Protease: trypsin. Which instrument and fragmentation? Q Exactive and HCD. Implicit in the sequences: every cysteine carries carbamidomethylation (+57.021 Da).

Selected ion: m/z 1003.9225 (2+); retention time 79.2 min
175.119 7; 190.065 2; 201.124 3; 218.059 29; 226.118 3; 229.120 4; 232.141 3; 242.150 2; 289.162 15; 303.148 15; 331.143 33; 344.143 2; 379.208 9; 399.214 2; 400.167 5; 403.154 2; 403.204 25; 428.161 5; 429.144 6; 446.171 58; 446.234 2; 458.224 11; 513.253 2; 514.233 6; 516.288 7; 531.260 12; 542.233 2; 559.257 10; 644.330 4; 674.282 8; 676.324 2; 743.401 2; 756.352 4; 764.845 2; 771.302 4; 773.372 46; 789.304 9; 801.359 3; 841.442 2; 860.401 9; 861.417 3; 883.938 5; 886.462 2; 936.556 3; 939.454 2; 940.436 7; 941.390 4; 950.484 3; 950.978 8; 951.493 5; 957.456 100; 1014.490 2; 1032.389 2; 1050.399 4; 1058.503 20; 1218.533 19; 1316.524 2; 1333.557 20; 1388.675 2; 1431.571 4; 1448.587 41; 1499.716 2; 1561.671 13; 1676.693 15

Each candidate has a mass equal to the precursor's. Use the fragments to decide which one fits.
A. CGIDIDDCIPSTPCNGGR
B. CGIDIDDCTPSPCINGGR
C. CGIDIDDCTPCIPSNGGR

CGIDIDDCTPSPCINGGR, choice B.

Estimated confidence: 0.99
Ion assignments: 175.119 y1, 232.141 y2, 289.162 y3, 403.204 y4, 516.288 y5, 676.324 y6, 773.372 y7, 860.401 y8, 957.456 y9, 1058.503 y10, 1218.533 y11, 1333.557 y12, 1448.587 y13, 1561.671 y14, 1676.693 y15, 218.059 b2, 331.143 b3, 446.171 b4, 559.257 b5, 674.282 b6, 789.304 b7, 756.352 y7-NH3, 939.454 y9-H2O, 940.436 y9-NH3, 1316.524 y12-NH3, 1431.571 y13-NH3, 428.161 b4-H2O, 771.302 b7-H2O, 190.065 a2, 303.148 a3, 531.260 a5, 201.124 int. ID-CO, 229.120 int. ID, 344.143 int. DID